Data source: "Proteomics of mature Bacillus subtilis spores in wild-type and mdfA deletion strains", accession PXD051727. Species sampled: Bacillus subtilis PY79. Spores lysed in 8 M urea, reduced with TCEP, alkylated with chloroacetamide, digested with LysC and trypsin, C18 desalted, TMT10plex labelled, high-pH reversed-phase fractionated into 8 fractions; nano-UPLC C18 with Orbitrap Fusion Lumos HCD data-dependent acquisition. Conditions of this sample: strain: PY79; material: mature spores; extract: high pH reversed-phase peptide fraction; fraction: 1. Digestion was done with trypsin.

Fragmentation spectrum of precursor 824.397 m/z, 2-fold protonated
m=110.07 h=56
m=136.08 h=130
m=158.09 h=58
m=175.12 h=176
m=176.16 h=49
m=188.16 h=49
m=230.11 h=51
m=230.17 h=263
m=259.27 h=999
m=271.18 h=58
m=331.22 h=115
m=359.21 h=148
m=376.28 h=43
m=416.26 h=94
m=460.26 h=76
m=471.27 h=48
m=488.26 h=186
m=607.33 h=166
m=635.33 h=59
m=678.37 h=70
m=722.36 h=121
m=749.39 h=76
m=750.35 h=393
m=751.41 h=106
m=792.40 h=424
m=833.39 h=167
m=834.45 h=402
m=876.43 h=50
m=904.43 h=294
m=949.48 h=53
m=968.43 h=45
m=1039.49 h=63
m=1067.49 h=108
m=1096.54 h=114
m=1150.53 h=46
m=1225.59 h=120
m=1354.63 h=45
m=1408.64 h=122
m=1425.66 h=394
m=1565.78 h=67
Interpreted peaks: 175.12 (y1+), 416.26 (y3+), 751.41 (y6+), 359.21 (b1+), 488.26 (b2+), 635.33 (b3+), 750.35 (b4+), 968.43 (b6+), 158.09 (y1-NH3+), 271.18 (y2-NH3+), 834.45 (y7-CH4SO+), 949.48 (y8-CH4SO+), 1096.54 (y9-CH4SO+), 1225.59 (y10-CH4SO+), 833.39 (b5-CH4SO+), 904.43 (b6-CH4SO+), 1067.49 (b7-CH4SO+), 331.22 (a1+), 460.26 (a2+), 607.33 (a3+), 722.36 (a4+), 792.40 (precursor-CH4SO++), 136.08 (imm Y), 230.17 (tag ion)
Top hit: (+229.16)-EEFDM(+15.99)AYTQLR
Certainty: 99%
Molecular formula: C69[13C]4H111N16[15N]O24S | Explained intensity: 63% | Backbone bonds with an ion: 8 of 10 | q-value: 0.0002 | From protein: Uncharacterized protein YurS (yurS, O32160) | Location: 58-68 | Taxon: Bacillus subtilis